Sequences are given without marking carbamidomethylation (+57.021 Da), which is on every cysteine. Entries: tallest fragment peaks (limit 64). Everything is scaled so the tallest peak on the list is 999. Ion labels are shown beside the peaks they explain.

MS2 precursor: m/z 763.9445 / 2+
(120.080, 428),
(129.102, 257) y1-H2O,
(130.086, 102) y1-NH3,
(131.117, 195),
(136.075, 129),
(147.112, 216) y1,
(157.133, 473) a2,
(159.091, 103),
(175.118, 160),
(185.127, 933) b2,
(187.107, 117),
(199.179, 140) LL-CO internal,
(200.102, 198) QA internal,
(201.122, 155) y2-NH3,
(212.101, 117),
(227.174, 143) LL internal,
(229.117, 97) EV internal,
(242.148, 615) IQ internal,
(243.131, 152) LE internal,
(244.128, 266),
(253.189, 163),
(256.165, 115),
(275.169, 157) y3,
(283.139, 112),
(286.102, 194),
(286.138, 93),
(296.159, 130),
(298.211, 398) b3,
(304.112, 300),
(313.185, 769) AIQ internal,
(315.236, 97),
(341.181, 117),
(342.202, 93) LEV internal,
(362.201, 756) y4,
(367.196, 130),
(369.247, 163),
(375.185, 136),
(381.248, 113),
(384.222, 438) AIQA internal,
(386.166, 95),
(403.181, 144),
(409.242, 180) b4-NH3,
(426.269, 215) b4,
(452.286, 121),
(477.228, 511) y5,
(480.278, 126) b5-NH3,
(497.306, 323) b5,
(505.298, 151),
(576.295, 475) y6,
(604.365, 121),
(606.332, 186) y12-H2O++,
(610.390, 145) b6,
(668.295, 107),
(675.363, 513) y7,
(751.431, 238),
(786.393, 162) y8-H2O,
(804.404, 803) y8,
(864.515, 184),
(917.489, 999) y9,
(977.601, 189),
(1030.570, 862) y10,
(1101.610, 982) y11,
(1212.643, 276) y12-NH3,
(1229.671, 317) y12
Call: LAIQALLEVVDSGAK
Certainty: firm
Next best: none
Calculated monoisotopic mass: 1525.8716 Da | Matched intensity: 74% | Bonds covered: 12 of 14 | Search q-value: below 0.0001 | Protein: Proteasome subunit alpha type (PHATRDRAFT_19004, B7FU90) | Protein positions: 193-207
Further peaks fit a co-eluting peptide: STDVQPSSNPNAILIFVTGSIK [z=3] - 304.112 = b3, 403.181 = b4, 505.298 = y5, 604.365 = y6, 751.431 = y7, 864.515 = y8, 977.601 = y9

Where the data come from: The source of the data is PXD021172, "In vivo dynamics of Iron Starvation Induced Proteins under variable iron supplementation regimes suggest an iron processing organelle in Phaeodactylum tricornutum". Source species: Phaeodactylum tricornutum. Recorded for this sample: material: cells. Proteolytic enzyme: trypsin. The mass spectrometer was Q Exactive Plus.